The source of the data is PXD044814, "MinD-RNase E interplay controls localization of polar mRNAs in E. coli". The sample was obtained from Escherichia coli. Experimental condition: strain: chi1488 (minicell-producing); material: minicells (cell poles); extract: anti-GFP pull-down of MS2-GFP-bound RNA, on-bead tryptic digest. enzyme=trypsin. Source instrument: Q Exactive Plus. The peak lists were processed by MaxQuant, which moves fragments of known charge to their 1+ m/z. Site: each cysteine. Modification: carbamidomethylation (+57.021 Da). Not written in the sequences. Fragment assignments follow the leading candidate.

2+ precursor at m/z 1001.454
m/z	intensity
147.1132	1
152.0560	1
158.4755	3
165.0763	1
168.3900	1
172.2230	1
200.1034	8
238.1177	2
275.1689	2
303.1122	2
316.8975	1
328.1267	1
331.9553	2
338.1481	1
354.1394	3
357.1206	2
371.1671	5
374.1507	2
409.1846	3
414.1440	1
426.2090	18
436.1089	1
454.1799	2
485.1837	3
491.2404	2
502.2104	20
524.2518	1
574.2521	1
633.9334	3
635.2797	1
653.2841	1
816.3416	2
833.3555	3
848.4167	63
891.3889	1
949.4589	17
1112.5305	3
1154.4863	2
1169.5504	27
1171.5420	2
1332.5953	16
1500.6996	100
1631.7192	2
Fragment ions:
y_1: 147.1132
y_3: 275.1689
y_5: 491.2404
y_8: 848.4167
y_9: 949.4589
y_10: 1112.5305
y_11: 1169.5504
y_12: 1332.5953
y_14: 1500.6996
y_15: 1631.7192
b_2: 200.1034
b_4: 371.1671
b_5: 502.2104
b_8: 833.3555
b_11: 1154.4863
b_4-NH3: 354.1394
b_5-NH3: 485.1837
b_7-NH3: 653.2841
b_8-NH3: 816.3416
internal GNM: 303.1122
internal PPYTD: 574.2521
Peptide call: AQGNMPAYGYTPPYTDGAK [99%]
Elemental formula: C89H128N22O29S | Calculated monoisotopic mass: 2000.8938 Da | Share of listed intensity explained: 84%